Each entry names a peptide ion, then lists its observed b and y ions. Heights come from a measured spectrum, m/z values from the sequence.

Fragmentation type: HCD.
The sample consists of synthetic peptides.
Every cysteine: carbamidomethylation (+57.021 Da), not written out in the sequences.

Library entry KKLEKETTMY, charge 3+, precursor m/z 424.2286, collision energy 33
129.102 Th / 49 b(2)^2 | 182.081 Th / 100 y(1) | 257.197 Th / 7 b(2) | 313.122 Th / 4 y(2) |
370.281 Th / 4 b(3) | 378.734 Th / 3 b(6)^2 | 429.258 Th / 3 b(7)^2 | 479.782 Th / 8 b(8)^2 |
499.324 Th / 9 b(4) | 545.302 Th / 2 b(9)^2 | 627.419 Th / 4 b(5) | 756.461 Th / 6 b(6) |
857.509 Th / 5 b(7) | 958.557 Th / 4 b(8)

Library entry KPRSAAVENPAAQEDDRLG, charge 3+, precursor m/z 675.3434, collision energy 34
189.123 Th / 2 y(2) | 226.155 Th / 4 b(2) | 235.148 Th / 12 b(4)^2 | 306.185 Th / 8 b(6)^2 |
345.224 Th / 34 y(3) | 355.719 Th / 21 b(7)^2 | 420.240 Th / 27 b(8)^2 | 452.212 Th / 3 y(8)^2 |
460.251 Th / 51 y(4) | 477.262 Th / 76 b(9)^2 | 525.788 Th / 33 b(10)^2 | 536.257 Th / 46 y(10)^2 |
540.325 Th / 3 b(5) | 561.307 Th / 22 b(11)^2 | 575.278 Th / 31 y(5) | 593.278 Th / 3 y(11)^2 |
596.825 Th / 9 b(12)^2 | 611.362 Th / 21 b(6) | 660.855 Th / 3 b(13)^2 | 704.321 Th / 44 y(6) |
710.431 Th / 25 b(7) | 832.380 Th / 48 y(7) | 839.473 Th / 35 b(8) | 903.417 Th / 100 y(8) |
918.453 Th / 3 b(17)^2 | 953.516 Th / 59 b(9) | 974.454 Th / 28 y(9) | 1071.506 Th / 33 y(10) |
1185.549 Th / 5 y(11) | 1192.643 Th / 3 b(12)

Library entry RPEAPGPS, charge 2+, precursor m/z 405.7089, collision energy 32
203.103 Th / 42 y(2) | 254.161 Th / 7 b(2) | 260.124 Th / 6 y(3) | 357.177 Th / 8 y(4) |
383.204 Th / 17 b(3) | 454.241 Th / 31 b(4) | 551.294 Th / 3 b(5) | 608.315 Th / 100 b(6)

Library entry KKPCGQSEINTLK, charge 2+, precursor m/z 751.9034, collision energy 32
147.113 Th / 9 y(1) | 257.197 Th / 22 b(2) | 260.197 Th / 7 y(2) | 361.245 Th / 5 y(3) |
475.287 Th / 7 y(4) | 571.785 Th / 4 b(10)^2 | 575.282 Th / 5 y(10)^2 | 588.372 Th / 6 y(5) |
622.309 Th / 8 b(11)^2 | 623.808 Th / 100 y(11)^2 | 678.851 Th / 8 b(12)^2 | 687.856 Th / 21 y(12)^2 |
717.414 Th / 2 y(6) | 804.446 Th / 8 y(7) | 915.435 Th / 3 b(8) | 932.505 Th / 2 y(8) |
989.526 Th / 24 y(9) | 1028.519 Th / 3 b(9) | 1142.562 Th / 2 b(10) | 1149.557 Th / 15 y(10) |
1243.610 Th / 3 b(11) | 1246.610 Th / 87 y(11) | 1356.694 Th / 3 b(12)

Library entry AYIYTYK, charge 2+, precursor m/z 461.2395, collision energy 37
147.113 Th / 59 y(1) | 235.108 Th / 41 b(2) | 310.176 Th / 100 y(2) | 348.192 Th / 1 b(3) |
411.224 Th / 72 y(3) | 574.287 Th / 61 y(4) | 687.371 Th / 35 y(5) | 850.435 Th / 4 y(6)

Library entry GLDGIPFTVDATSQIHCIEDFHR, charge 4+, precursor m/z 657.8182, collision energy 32
171.113 Th / 48 b(2) | 175.119 Th / 26 y(1) | 286.140 Th / 28 b(3) | 312.178 Th / 5 y(2) |
343.161 Th / 52 b(4) | 456.245 Th / 22 b(5) | 459.246 Th / 34 y(3) | 557.248 Th / 18 y(8)^2 |
574.273 Th / 15 y(4) | 613.790 Th / 10 y(9)^2 | 703.316 Th / 14 y(5) | 721.336 Th / 32 y(11)^2 |
725.009 Th / 40 y(18)^3 | 771.860 Th / 31 y(12)^2 | 807.378 Th / 49 y(13)^2 | 816.400 Th / 16 y(6) |
864.892 Th / 100 y(14)^2 | 914.426 Th / 36 y(15)^2 | 964.950 Th / 73 y(16)^2 | 976.431 Th / 39 y(7) |
1038.484 Th / 23 y(17)^2 | 1087.010 Th / 19 y(18)^2 | 1113.489 Th / 42 y(8) | 1226.573 Th / 10 y(9) |
1227.573 Th / 9 b(22)^2 | 1441.664 Th / 5 y(11)

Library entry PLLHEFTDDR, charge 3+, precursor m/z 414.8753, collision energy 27
175.119 Th / 34 y(1) | 211.144 Th / 18 b(2) | 231.147 Th / 26 b(4)^2 | 253.614 Th / 7 y(4)^2 |
290.146 Th / 100 y(2) | 295.668 Th / 42 b(5)^2 | 324.228 Th / 8 b(3) | 327.148 Th / 4 y(5)^2 |
369.203 Th / 11 b(6)^2 | 405.173 Th / 34 y(3) | 419.727 Th / 3 b(7)^2 | 460.199 Th / 95 y(7)^2 |
461.287 Th / 31 b(4) | 477.240 Th / 10 b(8)^2 | 506.221 Th / 81 y(4) | 516.741 Th / 41 y(8)^2 |
534.753 Th / 3 b(9)^2 | 573.283 Th / 50 y(9)^2 | 590.330 Th / 21 b(5) | 653.289 Th / 68 y(5) |
737.398 Th / 2 b(6) | 782.332 Th / 55 y(6) | 919.390 Th / 12 y(7)

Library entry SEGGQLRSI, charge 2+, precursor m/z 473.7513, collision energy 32
132.102 Th / 1 y(1) | 217.082 Th / 27 b(2) | 219.134 Th / 3 y(2) | 274.103 Th / 3 b(3) |
375.235 Th / 10 y(3) | 488.319 Th / 14 y(4) | 616.378 Th / 6 y(5) | 673.399 Th / 11 y(6) |
728.369 Th / 2 b(7) | 730.421 Th / 100 y(7) | 859.463 Th / 2 y(8)

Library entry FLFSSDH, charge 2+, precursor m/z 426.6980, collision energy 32
156.077 Th / 100 y(1) | 261.160 Th / 29 b(2) | 271.104 Th / 37 y(2) | 296.622 Th / 3 y(5)^2 |
358.136 Th / 33 y(3) | 445.168 Th / 61 y(4) | 592.236 Th / 88 y(5) | 705.320 Th / 18 y(6)

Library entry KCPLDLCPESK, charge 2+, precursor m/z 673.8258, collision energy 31
147.113 Th / 4 y(1) | 234.145 Th / 16 y(2) | 289.133 Th / 37 b(2) | 460.240 Th / 36 y(4) |
529.763 Th / 11 y(9)^2 | 600.773 Th / 5 b(10)^2 | 609.778 Th / 18 y(10)^2 | 614.297 Th / 3 b(5) |
620.271 Th / 15 y(5) | 727.381 Th / 2 b(6) | 733.355 Th / 14 y(6) | 848.382 Th / 16 y(7) |
887.411 Th / 6 b(7) | 961.466 Th / 7 y(8) | 1058.519 Th / 100 y(9) | 1113.507 Th / 4 b(9) |
1200.539 Th / 2 b(10) | 1218.549 Th / 11 y(10)

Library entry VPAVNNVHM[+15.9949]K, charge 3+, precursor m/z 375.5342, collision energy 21
197.128 Th / 5 b(2) | 268.166 Th / 3 b(3) | 294.148 Th / 5 y(2) | 379.684 Th / 3 y(6)^2 |
429.219 Th / 10 y(7)^2 | 431.207 Th / 16 y(3) | 464.737 Th / 31 y(8)^2 | 513.263 Th / 100 y(9)^2 |
530.276 Th / 2 y(4) | 595.320 Th / 5 b(6) | 644.318 Th / 2 y(5) | 758.361 Th / 9 y(6) |
857.430 Th / 3 y(7) | 928.467 Th / 2 y(8)

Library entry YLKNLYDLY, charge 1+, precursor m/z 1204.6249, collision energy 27
277.155 Th / 6 b(2) | 295.165 Th / 2 y(2) | 405.250 Th / 10 b(3) | 519.293 Th / 60 b(4) |
573.255 Th / 3 y(4) | 632.377 Th / 73 b(5) | 686.340 Th / 2 y(5) | 795.440 Th / 61 b(6) |
800.383 Th / 6 y(6) | 910.467 Th / 73 b(7) | 928.477 Th / 40 y(7) | 1023.551 Th / 100 b(8) |
1041.562 Th / 8 y(8)

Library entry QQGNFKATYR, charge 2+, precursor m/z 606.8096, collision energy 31
175.119 Th / 22 y(1) | 257.124 Th / 11 b(2) | 314.146 Th / 2 b(3) | 319.685 Th / 1 y(5)^2 |
338.182 Th / 12 y(2) | 393.219 Th / 5 y(6)^2 | 439.230 Th / 28 y(3) | 450.240 Th / 5 y(7)^2 |
478.751 Th / 20 y(8)^2 | 510.267 Th / 76 y(4) | 542.780 Th / 9 y(9)^2 | 638.362 Th / 58 y(5) |
785.430 Th / 34 y(6) | 899.473 Th / 14 y(7) | 956.495 Th / 100 y(8) | 1084.553 Th / 8 y(9)

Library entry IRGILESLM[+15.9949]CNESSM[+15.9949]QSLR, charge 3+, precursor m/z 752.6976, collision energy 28
175.119 Th / 51 y(1) | 288.203 Th / 30 y(2) | 375.235 Th / 47 y(3) | 440.298 Th / 28 b(4) |
503.294 Th / 28 y(4) | 515.292 Th / 10 b(9)^2 | 553.382 Th / 39 b(5) | 614.258 Th / 12 y(10)^2 |
650.329 Th / 12 y(5) | 652.328 Th / 13 b(11)^2 | 682.425 Th / 71 b(6) | 687.776 Th / 13 y(11)^2 |
716.850 Th / 37 b(12)^2 | 737.361 Th / 68 y(6) | 769.457 Th / 62 b(7) | 824.393 Th / 100 y(7) |
882.541 Th / 92 b(8) | 953.436 Th / 64 y(8) | 1029.576 Th / 67 b(9) | 1067.479 Th / 38 y(9) |
1227.509 Th / 43 y(10)